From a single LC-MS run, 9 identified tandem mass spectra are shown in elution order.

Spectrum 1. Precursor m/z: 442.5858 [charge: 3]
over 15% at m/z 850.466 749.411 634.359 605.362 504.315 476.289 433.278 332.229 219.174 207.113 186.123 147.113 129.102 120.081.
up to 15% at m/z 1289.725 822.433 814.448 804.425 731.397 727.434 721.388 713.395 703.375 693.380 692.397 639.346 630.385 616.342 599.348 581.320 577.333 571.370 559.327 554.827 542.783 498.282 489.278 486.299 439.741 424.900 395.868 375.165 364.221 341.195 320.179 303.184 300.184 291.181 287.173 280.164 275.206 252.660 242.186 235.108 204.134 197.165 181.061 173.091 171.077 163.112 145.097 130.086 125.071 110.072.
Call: KISFTGSTATGKK
Probability correct: 0.99
Neutral mass: 1324.736 Da
Matched peaks: imm. F = 120.081, y1-H2O = 129.102, y1-NH3 = 130.086, int. TA-CO = 145.097, y1 = 147.113, int. TA = 173.091, int. GK = 186.123, int. SF-CO = 207.113, int. SF = 235.108, b2 = 242.186, y5^2 = 252.660, y2 = 275.206, b5-H2O^2 = 280.164, int. TGK = 287.173, y6^2 = 303.184, y3 = 332.229, y4 = 433.278, b4 = 476.289, y5-H2O = 486.299, y5 = 504.315, y11^2 = 542.783, b5-H2O = 559.327, b5 = 577.333, b12-H2O^2 = 581.320, y6 = 605.362, b6-H2O = 616.342, b6 = 634.359, y7 = 692.397, b7-H2O = 703.375, b7 = 721.388, y8-H2O = 731.397, y8 = 749.411, b8-H2O = 804.425, b8 = 822.433, y9 = 850.466

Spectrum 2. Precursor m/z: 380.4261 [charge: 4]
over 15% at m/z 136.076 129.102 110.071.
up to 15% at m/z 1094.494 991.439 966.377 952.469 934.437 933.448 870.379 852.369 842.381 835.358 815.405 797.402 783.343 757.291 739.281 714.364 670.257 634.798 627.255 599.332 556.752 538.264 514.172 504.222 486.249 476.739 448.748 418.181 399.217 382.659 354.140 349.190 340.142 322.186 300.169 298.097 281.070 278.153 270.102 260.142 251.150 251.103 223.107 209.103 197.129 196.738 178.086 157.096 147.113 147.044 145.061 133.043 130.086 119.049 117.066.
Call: YSGVC[+57.0215]HTDLHAMK
Probability correct: 0.99
Neutral mass: 1517.675 Da
Matched peaks: imm. H = 110.071, int. SG-CO = 117.066, y1-H2O = 129.102, y1-NH3 = 130.086, imm. C(cam) = 133.043, imm. Y = 136.076, int. SG = 145.061, y1 = 147.113, int. GV = 157.096, int. HA = 209.103, a2 = 223.107, b2 = 251.103, int. LH = 251.150, y2-H2O = 260.142, int. C[+57.0215]H-CO = 270.102, y2 = 278.153, int. C[+57.0215]H = 298.097, y5^2 = 300.169, int. LHA = 322.186, int. HAM = 340.142, y3 = 349.190, int. HTD = 354.140, y8^2 = 476.739, y4 = 486.249, int. C[+57.0215]HTD = 514.172, y9^2 = 556.752, y5 = 599.332, y11^2 = 634.798, y6 = 714.364, y7-H2O = 797.402, y7 = 815.405, y8 = 952.469, y9-H2O = 1094.494

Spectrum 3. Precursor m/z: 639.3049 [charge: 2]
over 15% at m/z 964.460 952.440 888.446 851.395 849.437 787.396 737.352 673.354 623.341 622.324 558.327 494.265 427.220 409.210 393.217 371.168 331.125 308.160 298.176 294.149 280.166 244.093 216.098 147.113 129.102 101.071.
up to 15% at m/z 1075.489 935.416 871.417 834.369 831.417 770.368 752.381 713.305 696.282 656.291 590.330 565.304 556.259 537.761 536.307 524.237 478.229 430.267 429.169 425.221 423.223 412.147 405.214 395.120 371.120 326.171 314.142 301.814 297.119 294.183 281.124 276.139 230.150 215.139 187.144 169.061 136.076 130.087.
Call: [-17.0265]-QTITNDGATVM[+15.9949]K
Probability correct: 0.99
Neutral mass: 1276.595 Da
Matched peaks: imm. Q = 101.071, y1-H2O = 129.102, y1-NH3 = 130.087, y1 = 147.113, int. TI-CO = 187.144, int. TI = 215.139, int. TN = 216.098, y2-CH4SO = 230.150, int. DGA = 244.093, y2-H2O = 276.139, y2 = 294.149, a3 = 298.176, b3-H2O = 308.160, b3 = 326.171, int. TND = 331.125, y3 = 393.217, b4-H2O = 409.210, b4 = 427.220, y4-CH4SO = 430.267, y4 = 494.265, b5-NH3 = 524.237, y6-CH4SO = 558.327, y5 = 565.304, y6 = 622.324, b6 = 656.291, y7-CH4SO = 673.354, b7-NH3 = 696.282, b7 = 713.305, y7 = 737.352, y8-CH4SO = 787.396, y8-NH3 = 834.369, y8 = 851.395, y9-CH4SO = 888.446, y9-NH3 = 935.416, y9 = 952.440

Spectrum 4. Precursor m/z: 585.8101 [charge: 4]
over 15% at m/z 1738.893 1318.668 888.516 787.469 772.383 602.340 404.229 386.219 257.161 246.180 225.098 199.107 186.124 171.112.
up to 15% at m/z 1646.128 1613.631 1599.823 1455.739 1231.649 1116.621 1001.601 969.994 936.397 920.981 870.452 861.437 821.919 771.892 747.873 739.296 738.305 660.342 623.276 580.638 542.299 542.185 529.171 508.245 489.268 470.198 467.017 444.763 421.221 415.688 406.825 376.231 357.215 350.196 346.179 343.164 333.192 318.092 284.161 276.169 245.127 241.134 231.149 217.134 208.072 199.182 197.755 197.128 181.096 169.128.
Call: AGKFPTPVSHSDDLTGKLNEVK
Probability correct: 0.99
Neutral mass: 2339.211 Da
Matched peaks: int. PT-CO = 171.112, int. PT-H2O = 181.096, int. GK = 186.124, int. PV = 197.128, int. PT = 199.107, int. FP-CO = 217.134, int. SH = 225.098, int. FP = 245.127, y2 = 246.180, b3 = 257.161, int. KF = 276.169, int. PVS = 284.161, int. SDD = 318.092, int. GKF = 333.192, int. NEV = 343.164, int. FPT = 346.179, b7^2 = 350.196, y3-H2O = 357.215, a4 = 376.231, b4-H2O = 386.219, b4 = 404.229, int. PVSH = 421.221, y8^2 = 444.763, y4 = 489.268, b6 = 602.340, int. PVSHSD = 623.276, y14^2 = 771.892, y7 = 787.469, b17-NH3^2 = 861.437, y8 = 888.516, y9 = 1001.601, y10 = 1116.621, y11 = 1231.649, y12 = 1318.668, y13 = 1455.739, b17 = 1738.893

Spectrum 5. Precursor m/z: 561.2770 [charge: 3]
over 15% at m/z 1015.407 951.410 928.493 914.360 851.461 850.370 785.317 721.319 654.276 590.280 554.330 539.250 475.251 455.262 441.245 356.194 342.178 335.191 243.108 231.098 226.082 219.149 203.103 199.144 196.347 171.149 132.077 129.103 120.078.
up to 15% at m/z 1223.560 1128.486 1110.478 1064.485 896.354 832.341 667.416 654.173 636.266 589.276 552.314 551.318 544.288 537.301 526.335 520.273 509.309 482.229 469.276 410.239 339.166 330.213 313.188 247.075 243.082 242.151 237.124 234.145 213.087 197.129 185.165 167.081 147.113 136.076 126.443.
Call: VVNQLLTEMDGM[+15.9949]TSK
Probability correct: 0.99
Neutral mass: 1680.809 Da
Matched peaks: y1-H2O = 129.103, y1 = 147.113, a2 = 171.149, b2 = 199.144, int. TE-CO = 203.103, int. TE-H2O = 213.087, int. TE = 231.098, y2 = 234.145, int. QL = 242.151, int. NQ = 243.108, int. MD = 247.075, b3 = 313.188, y3 = 335.191, int. VNQ = 342.178, int. NQL = 356.194, b4 = 441.245, int. VNQL = 455.262, int. NQLL = 469.276, y5-CH4SO = 475.251, y4 = 482.229, a5 = 526.335, b5-NH3 = 537.301, y5 = 539.250, b5 = 554.330, y6-CH4SO = 590.280, y6-H2O = 636.266, y6 = 654.276, b6 = 667.416, y7-CH4SO = 721.319, y7 = 785.317, y8-H2O = 896.354, y8 = 914.360, y9-CH4SO = 951.410, y9 = 1015.407, y10-H2O = 1110.478, y10 = 1128.486, y11-H2O = 1223.560

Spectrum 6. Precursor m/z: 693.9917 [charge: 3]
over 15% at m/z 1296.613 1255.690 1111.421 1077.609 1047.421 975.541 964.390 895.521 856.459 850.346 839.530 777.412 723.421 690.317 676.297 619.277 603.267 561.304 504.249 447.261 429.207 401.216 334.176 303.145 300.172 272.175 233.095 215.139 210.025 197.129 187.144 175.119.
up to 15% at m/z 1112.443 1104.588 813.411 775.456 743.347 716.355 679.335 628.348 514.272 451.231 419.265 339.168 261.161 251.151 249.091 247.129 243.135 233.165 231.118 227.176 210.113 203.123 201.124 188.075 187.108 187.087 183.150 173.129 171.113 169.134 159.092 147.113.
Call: M[+15.9949]TLGLPVGAIM[+15.9949]NC[+57.0215]ADNSGAR
Probability correct: 0.90
Neutral mass: 2078.953 Da
Matched peaks: y1 = 175.119, b2 = 249.091, a3 = 334.176, y5 = 504.249, b5-H2O = 514.272, y6 = 619.277, y7 = 690.317, y8 = 850.346, b9 = 856.459, y9 = 964.390, y10-CH4SO = 1047.421, y10 = 1111.421

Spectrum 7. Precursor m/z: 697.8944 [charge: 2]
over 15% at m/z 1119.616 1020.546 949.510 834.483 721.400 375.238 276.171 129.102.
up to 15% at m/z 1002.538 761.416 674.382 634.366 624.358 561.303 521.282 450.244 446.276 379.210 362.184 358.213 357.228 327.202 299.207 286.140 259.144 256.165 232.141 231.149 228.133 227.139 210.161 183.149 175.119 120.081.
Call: FKVADLSLAAFGR
Probability correct: 0.99
Neutral mass: 1393.774 Da
Matched peaks: imm. F = 120.081, y1 = 175.119, y2 = 232.141, int. LAA = 256.165, b2-NH3 = 259.144, b2 = 276.171, int. VAD = 286.140, int. KVA = 299.207, b3-H2O = 357.228, b3-NH3 = 358.213, y3-NH3 = 362.184, b3 = 375.238, y3 = 379.210, b4 = 446.276, y4 = 450.244, y5 = 521.282, b5 = 561.303, y12^2 = 624.358, y6 = 634.366, b6 = 674.382, y7 = 721.400, b7 = 761.416, y8 = 834.483, y9 = 949.510, y10-H2O = 1002.538, y10 = 1020.546, y11 = 1119.616

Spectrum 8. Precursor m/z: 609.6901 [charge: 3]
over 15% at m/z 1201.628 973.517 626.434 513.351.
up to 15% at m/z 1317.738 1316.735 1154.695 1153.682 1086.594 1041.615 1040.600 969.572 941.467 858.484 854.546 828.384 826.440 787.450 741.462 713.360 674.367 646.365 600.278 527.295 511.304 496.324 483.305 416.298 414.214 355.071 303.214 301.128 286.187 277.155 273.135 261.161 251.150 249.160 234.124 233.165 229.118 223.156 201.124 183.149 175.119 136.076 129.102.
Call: FILHYIADLDIPIKR
Probability correct: 0.99
Neutral mass: 1826.048 Da
Matched peaks: imm. Y = 136.076, y1 = 175.119, int. DL-CO = 201.124, int. LH-CO = 223.156, int. DL = 229.118, a2 = 233.165, int. YI-CO = 249.160, int. LH = 251.150, b2 = 261.161, int. HY-CO = 273.135, int. YI = 277.155, y2-NH3 = 286.187, int. HY = 301.128, y2 = 303.214, int. LHY = 414.214, y3 = 416.298, a4 = 483.305, y4-NH3 = 496.324, b4 = 511.304, y4 = 513.351, int. ILHY = 527.295, y5 = 626.434, b5 = 674.367, y6 = 741.462, b6 = 787.450, y7 = 854.546, b7 = 858.484, y8 = 969.572, b8 = 973.517, y9 = 1040.600, b9 = 1086.594, y10 = 1153.682, b10 = 1201.628

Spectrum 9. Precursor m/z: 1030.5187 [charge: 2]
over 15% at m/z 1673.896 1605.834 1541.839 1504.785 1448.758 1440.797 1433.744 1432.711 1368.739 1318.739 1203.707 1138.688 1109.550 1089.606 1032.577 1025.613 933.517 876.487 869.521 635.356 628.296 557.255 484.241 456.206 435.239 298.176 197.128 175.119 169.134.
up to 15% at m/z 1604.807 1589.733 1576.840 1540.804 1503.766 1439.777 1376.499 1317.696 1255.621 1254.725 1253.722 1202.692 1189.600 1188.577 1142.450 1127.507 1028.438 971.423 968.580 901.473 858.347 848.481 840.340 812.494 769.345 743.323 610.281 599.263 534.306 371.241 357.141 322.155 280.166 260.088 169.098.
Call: SGDPVTADDLGVGGALTVLM[+15.9949]R
Probability correct: 0.99
Neutral mass: 2059.023 Da
Matched peaks: y1 = 175.119, b3 = 260.088, int. PVT-H2O = 280.166, int. PVT = 298.176, y2 = 322.155, b4 = 357.141, y3-CH4SO = 371.241, y3 = 435.239, b5 = 456.206, int. PVTAD = 484.241, y4 = 534.306, b6 = 557.255, int. PVTADD = 599.263, b7-H2O = 610.281, b7 = 628.296, y5 = 635.356, b8 = 743.323, y8-CH4SO = 812.494, b9-H2O = 840.340, b9 = 858.347, y9-CH4SO = 869.521, y8 = 876.487, y9 = 933.517, y10-CH4SO = 968.580, b10 = 971.423, y11-CH4SO = 1025.613, b11 = 1028.438, y10 = 1032.577, y11 = 1089.606, b12 = 1127.507, y12-CH4SO = 1138.688, y12 = 1202.692, y13-CH4SO = 1253.722, y13-CH4SO isotope = 1254.725, y13 = 1317.696, y14-CH4SO = 1368.739, y15-CH4SO = 1439.777, y15 = 1503.766, y16 = 1604.807

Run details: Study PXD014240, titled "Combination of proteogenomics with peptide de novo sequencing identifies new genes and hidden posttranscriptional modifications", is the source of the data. Organism of origin: Sordaria macrospora. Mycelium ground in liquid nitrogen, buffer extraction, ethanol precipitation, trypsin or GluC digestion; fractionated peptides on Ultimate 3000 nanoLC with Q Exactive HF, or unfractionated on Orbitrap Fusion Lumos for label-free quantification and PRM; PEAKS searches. Sample conditions: strain: R19027 (wild type); genotype: wild type; genome: PRJNA391581; material: mycelium; time: 7 days; medium: BMM liquid medium; method: trypsin digestion, pH 8. The sample was digested using trypsin.